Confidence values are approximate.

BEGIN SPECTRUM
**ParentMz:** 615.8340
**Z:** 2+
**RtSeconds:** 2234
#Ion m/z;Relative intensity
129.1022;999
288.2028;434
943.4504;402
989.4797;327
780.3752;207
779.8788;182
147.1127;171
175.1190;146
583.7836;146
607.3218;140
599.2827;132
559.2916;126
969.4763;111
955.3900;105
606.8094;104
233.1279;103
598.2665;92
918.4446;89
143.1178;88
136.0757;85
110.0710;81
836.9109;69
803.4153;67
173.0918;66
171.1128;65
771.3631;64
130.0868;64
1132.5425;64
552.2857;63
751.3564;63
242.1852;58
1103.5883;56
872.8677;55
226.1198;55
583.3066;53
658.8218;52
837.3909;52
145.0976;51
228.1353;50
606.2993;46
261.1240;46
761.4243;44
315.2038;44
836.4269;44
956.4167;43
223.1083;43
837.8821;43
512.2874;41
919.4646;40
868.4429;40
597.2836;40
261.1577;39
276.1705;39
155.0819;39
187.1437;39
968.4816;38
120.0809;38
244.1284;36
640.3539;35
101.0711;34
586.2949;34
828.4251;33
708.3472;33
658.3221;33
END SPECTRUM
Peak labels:
m/z 101.0711: imm. Q
m/z 110.0710: imm. H
m/z 136.0757: imm. Y
m/z 175.1190: y1
m/z 242.1852: b2
m/z 288.2028: y2
m/z 512.2874: y4
m/z 559.2916: y9²⁺
m/z 607.3218: parent-NH3²⁺
m/z 640.3539: y5
m/z 803.4153: y6
m/z 918.4446: y7
m/z 943.4504: b8
m/z 989.4797: y8
Likeliest peptide: LKADYQSHLR (99%)
Modifications: none
Elemental formula: C54H87N17O16
Theoretical neutral mass: 1229.6517 Da
Error: +1.4 ppm
Intensity explained: 33%
Order taken from the database: S7-H8

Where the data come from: Protease: trypsin. Measured on Orbitrap Exploris 480 (HCD).